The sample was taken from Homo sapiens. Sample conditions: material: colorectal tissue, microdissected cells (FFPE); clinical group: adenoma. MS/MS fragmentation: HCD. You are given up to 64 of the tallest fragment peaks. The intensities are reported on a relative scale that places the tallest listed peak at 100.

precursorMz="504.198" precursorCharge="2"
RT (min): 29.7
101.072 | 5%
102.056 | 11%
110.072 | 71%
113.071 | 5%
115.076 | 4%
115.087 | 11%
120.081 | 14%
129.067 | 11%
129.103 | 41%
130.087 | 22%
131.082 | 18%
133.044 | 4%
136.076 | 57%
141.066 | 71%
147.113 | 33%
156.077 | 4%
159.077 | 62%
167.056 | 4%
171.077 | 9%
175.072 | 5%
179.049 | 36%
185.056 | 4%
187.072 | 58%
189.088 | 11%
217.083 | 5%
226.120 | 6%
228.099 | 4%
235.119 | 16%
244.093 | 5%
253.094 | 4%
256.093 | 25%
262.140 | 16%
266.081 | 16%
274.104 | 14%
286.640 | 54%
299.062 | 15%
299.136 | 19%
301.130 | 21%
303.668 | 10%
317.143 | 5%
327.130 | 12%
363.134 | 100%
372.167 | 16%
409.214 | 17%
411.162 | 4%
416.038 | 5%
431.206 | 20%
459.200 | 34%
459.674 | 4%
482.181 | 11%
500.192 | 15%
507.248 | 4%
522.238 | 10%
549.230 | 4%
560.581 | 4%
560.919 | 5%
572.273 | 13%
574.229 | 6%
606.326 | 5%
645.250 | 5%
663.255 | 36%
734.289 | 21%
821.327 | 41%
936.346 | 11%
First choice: ADSAYHPSC[Carbamidomethyl]
Estimated confidence: 99%
Competing matches: n/a
Modified residues: carbamidomethylation on C9
Formula: C41H58N12O16S
Monoisotopic mass: 1006.3814 Da
Explained intensity: 57%
Bond coverage: 8 of 8
Order not fixed by the main ion series: none
Annotation: {"363.13": "y3", "110.07": "imm H", "159.08": "a2", "187.07": "b2", "136.08": "imm Y", "821.33": "y7", "663.26": "y5", "179.05": "y1", "459.20": "int SAYH", "256.09": "b3-H2O", "301.13": "int YH", "734.29": "y6", "372.17": "int AYH", "266.08": "y2", "235.12": "int HP", "500.19": "y4", "274.10": "b3", "327.13": "b4-H2O", "936.35": "y8", "482.18": "y4-H2O", "645.25": "y5-H2O", "133.04": "imm C(cam)", "459.67": "y8-H2O++", "411.16": "y7++"}